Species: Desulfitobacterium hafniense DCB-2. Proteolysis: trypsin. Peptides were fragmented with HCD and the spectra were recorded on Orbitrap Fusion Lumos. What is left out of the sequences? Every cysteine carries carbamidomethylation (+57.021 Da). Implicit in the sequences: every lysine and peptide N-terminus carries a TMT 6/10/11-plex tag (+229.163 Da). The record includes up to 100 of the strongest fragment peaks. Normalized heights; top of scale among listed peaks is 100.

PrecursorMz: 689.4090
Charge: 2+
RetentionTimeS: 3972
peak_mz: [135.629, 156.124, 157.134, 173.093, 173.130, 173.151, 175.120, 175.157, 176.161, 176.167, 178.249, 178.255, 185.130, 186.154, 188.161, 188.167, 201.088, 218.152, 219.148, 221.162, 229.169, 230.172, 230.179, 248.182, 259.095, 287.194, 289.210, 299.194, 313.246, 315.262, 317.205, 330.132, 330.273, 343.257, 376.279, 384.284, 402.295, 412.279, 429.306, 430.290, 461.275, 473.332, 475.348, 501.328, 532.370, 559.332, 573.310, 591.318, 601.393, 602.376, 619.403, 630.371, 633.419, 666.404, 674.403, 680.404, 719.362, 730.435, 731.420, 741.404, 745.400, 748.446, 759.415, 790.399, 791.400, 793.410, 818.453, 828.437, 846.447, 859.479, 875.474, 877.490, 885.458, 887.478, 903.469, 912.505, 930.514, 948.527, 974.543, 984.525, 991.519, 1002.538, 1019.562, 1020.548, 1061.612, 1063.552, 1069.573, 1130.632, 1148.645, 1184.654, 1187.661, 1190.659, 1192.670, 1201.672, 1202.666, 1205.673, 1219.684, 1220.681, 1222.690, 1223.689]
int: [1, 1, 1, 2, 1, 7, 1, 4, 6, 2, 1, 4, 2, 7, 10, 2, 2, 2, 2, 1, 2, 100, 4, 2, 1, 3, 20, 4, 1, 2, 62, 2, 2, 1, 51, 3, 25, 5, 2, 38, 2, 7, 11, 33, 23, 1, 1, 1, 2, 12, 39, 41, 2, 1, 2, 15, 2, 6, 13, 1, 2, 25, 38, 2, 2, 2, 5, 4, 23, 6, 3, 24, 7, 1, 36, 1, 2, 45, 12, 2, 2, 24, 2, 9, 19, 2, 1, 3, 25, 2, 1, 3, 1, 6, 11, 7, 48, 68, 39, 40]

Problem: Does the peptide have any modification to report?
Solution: No, nothing to report.

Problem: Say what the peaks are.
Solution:
  376.279 y1 +K
  475.348 y2 +V
  532.370 y3 +G
  619.403 y4 +S
  748.446 y5 +E
  877.490 y6 +E
  948.527 y7 +A
  1061.612 y8 +I
  317.205 b1 +S
  430.290 b2 +I
  501.328 b3 +A
  630.371 b4 +E
  759.415 b5 +E
  846.447 b6 +S
  903.469 b7 +G
  1002.538 b8 +V
  601.393 y4-H2O
  602.376 y4-NH3
  730.435 y5-H2O
  731.420 y5-NH3
  859.479 y6-H2O
  930.514 y7-H2O
  412.279 b2-H2O
  741.404 b5-H2O
  828.437 b6-H2O
  885.458 b7-H2O
  984.525 b8-H2O
  289.210 a1
  402.295 a2
  473.332 a3
  818.453 a6
  875.474 a7
  974.543 a8
  680.404 parent-H2O++
  157.134 internal IA-CO
  173.093 internal AE-CO
  185.130 internal IA
  201.088 internal AE
  259.095 internal EE
  330.132 internal AEE
  230.172 tag ion

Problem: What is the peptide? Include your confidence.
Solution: {"SIAEESGVK": "99%"}

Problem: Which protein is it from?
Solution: Citrate transporter (Dhaf_1314, B8G252), residues 433 to 441.